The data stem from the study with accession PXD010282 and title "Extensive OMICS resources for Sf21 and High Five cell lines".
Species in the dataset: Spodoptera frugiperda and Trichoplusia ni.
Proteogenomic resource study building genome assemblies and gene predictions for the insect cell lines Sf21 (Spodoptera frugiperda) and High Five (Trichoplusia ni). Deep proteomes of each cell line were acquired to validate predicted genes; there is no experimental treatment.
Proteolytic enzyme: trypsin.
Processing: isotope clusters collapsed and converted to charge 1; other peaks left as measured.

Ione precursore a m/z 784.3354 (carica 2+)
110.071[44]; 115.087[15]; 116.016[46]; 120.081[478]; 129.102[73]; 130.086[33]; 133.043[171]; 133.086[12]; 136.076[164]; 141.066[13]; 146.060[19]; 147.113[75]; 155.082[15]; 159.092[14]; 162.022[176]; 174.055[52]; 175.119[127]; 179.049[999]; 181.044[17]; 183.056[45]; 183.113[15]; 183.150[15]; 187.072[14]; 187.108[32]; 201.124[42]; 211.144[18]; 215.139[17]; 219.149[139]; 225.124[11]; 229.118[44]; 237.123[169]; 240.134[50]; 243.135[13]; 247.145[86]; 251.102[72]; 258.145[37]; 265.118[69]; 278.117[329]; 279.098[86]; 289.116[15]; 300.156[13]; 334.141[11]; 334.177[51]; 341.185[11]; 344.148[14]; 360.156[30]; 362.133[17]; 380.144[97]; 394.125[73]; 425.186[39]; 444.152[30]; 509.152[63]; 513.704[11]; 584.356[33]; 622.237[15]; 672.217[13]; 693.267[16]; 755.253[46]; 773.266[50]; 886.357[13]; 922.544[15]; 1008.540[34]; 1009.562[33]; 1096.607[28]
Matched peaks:
ion	m/z
imm(F)	120.081
imm(C(cam))	133.043
imm(Y)	136.076
y1	179.049
internal-SV	187.108
internal-DI-CO	201.124
internal-VF-CO	219.149
internal-DI	229.118
a2	237.123
internal-ASV-H2O	240.134
internal-VF	247.145
internal-YD-CO	251.102
internal-ASV	258.145
b2	265.118
y2	278.117
internal-YD	279.098
internal-DIA	300.156
internal-SVF	334.177
internal-DDI	344.148
b3-H2O	362.133
b3	380.144
internal-DYD	394.125
y3	425.186
internal-DYDD	509.152
b6-H2O	755.253
b6	773.266
b7	886.357
Assignment: TYDYDDIASVFVC(cam)
Reliability: very strong
Runners-up: none
Modifications: carbamidomethylation on C13
Elemental formula: C70H98N14O25S
Monoisotopic mass: 1566.6548 Da
Share of listed intensity explained: 75%
Bonds covered: 7 of 12
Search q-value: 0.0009
Source protein: SFRICE_006086 (LOC118268997, A0A2H1V1D7)
Position in protein: 390-402
Species: Spodoptera frugiperda
Stretches of unproven order: T1-Y2, Y4-D6, A8-V10